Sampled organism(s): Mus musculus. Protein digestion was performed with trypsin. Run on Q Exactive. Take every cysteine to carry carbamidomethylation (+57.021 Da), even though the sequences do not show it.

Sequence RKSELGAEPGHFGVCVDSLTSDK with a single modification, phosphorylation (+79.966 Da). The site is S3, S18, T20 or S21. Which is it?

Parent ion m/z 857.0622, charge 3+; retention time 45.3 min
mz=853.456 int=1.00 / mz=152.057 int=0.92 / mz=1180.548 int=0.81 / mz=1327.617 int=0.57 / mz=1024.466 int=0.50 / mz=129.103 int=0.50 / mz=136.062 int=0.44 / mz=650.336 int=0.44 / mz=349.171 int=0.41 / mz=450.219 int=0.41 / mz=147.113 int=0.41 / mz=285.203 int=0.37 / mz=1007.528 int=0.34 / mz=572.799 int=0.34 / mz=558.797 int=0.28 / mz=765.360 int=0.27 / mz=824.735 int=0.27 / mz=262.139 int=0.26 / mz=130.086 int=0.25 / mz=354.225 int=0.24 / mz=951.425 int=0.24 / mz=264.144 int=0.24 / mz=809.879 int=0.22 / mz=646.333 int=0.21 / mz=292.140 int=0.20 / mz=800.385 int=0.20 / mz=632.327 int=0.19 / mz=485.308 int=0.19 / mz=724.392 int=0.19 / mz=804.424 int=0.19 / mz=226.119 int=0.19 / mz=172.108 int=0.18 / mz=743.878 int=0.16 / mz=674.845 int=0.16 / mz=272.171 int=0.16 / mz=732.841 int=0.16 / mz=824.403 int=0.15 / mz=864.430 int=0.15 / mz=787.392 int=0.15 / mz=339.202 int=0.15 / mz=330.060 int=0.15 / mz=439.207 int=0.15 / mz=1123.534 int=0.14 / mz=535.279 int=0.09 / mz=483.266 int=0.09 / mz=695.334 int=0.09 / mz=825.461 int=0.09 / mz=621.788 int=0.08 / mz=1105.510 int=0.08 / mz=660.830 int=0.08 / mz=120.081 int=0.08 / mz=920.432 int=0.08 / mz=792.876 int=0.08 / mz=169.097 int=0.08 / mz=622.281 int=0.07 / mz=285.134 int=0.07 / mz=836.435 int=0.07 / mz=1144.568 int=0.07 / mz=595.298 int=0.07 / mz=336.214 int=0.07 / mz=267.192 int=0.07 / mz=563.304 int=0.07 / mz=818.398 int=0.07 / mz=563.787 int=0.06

Position of the modification: S3. Written out: RKS[+79.9663]ELGAEPGHFGVCVDSLTSDK. S3 fits y9+ at 1024.466, y11+ at 1180.548 and y12+ at 1327.617; the alternative, S18, fails to. Looking at y9+ at 1024.466, y11+ at 1180.548 and y12+ at 1327.617, the match is with S3, not with T20. The modification must be on S3, not on S21, to fit y9+ at 1024.466, y11+ at 1180.548 and y12+ at 1327.617.

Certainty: 99%
Fragment matches: y1+ (147.113) | y2+ (262.139) | y3+ (349.171) | y4+ (450.219) | y5+ (563.304) | y6+ (650.336) | y7+ (765.360) | y8+ (864.430) | y9+ (1024.466) | y10+ (1123.534) | y11+ (1180.548) | y12+ (1327.617) | y13++ (732.841) | y15++ (809.879) | b2+ (285.203) | b8+ (951.425) | b10+ (1105.510) | b11++ (621.788) | y1-H2O+ (129.103) | y1-NH3+ (130.086) | y6-H2O+ (632.327) | b2-H2O+ (267.192) | b3-H3PO4+ (354.225) | b4-H3PO4+ (483.266) | b8-H3PO4+ (853.456) | b10-H3PO4+ (1007.528) | b11-H3PO4++ (572.799) | b12-H3PO4++ (646.333) | b13-H3PO4++ (674.845) | p-H3PO4+++ (824.403) | int(HF) (285.134) | int(PGH) (292.140) | int(PGHF) (439.207) | int(PGHFGV) (595.298) | imm. F (120.081) | p-H3PO4+++ M+1 (824.735)